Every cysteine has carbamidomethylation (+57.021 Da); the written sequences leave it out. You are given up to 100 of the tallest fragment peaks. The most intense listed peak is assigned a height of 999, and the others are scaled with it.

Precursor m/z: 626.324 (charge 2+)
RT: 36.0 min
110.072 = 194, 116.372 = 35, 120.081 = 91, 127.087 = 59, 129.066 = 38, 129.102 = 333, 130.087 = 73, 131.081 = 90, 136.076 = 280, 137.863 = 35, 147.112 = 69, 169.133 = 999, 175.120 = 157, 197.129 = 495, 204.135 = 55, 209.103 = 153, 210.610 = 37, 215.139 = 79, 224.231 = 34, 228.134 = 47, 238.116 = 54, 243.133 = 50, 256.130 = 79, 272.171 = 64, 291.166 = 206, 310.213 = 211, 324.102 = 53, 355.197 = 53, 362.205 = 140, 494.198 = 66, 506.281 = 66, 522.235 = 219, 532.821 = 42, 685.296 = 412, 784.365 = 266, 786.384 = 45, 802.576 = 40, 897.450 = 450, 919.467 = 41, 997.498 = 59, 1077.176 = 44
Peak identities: 147.112 y_1 +K; 204.135 y_2 +G; 291.166 y_3 +S; 362.205 y_4 +A; 522.235 y_5 +C; 685.296 y_6 +Y; 784.365 y_7 +V; 897.450 y_8 +L; 256.130 b_3 +SAP; 355.197 b_4 +V; 129.102 y_1-H2O; 130.087 y_1-NH3; 238.116 b_3-H2O; 131.081 a_2; 228.134 a_3; 169.133 int. PV-CO; 197.129 int. PV; 310.213 int. PVL; 324.102 int. YC; 136.076 imm(Y)
Candidate peptides:
- SAPVLVYCASGK - confident
Mods: only the fixed ones; Theoretical neutral mass: 1250.6329 Da; Explained intensity: 76%; Organism: Phaeodactylum tricornutum; Observed mass: 1250.633 Da; Order not shown by the fragments: S1-P3

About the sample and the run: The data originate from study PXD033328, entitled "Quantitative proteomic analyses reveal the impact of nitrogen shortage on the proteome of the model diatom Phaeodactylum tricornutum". Species sampled: Phaeodactylum tricornutum. The proteins had been digested by trypsin. Instrument: Q Exactive HF (fragmentation by HCD).